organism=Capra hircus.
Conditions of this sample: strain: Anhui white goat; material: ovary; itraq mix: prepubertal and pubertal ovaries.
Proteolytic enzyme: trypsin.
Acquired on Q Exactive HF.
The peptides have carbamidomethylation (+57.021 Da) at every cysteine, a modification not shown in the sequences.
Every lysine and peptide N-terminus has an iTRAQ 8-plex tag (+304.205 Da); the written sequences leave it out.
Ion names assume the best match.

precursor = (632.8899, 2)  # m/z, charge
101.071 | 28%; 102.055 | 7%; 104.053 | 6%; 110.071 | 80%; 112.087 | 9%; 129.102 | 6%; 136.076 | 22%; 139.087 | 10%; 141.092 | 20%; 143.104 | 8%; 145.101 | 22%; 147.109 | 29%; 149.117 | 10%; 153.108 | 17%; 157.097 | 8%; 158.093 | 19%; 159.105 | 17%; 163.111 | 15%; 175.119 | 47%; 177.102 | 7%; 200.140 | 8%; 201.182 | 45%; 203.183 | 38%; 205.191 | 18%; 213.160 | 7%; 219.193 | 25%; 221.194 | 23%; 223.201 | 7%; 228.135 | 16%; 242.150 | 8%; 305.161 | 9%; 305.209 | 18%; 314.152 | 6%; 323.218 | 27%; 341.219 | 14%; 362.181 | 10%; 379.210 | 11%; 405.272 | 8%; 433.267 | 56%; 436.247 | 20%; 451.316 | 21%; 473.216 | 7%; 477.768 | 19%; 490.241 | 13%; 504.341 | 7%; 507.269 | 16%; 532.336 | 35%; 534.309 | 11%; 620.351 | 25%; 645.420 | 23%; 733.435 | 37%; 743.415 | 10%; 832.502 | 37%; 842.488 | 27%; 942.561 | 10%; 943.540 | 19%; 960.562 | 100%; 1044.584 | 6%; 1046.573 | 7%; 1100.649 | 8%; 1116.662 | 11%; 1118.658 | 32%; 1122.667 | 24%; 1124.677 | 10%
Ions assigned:
175.119  y1
379.210  y3
507.269  y4
620.351  y5
733.435  y6
832.502  y7
433.267  b1
532.336  b2
645.420  b3
158.093  y1-17
305.161  y2-17
362.181  y3-17
490.241  y4-17
405.272  a1
504.341  a2
101.071  immonium Q
112.087  immonium R-17
Peptide matches:
* QVIIQGFR (high)
Monoisotopic mass: 1263.7606 Da
Matched intensity: 31%
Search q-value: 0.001
Protein: Structural maintenance of chromosomes protein (SMC3, A0A452E836)
Protein positions: 5-12
Observed mass: 1263.765 Da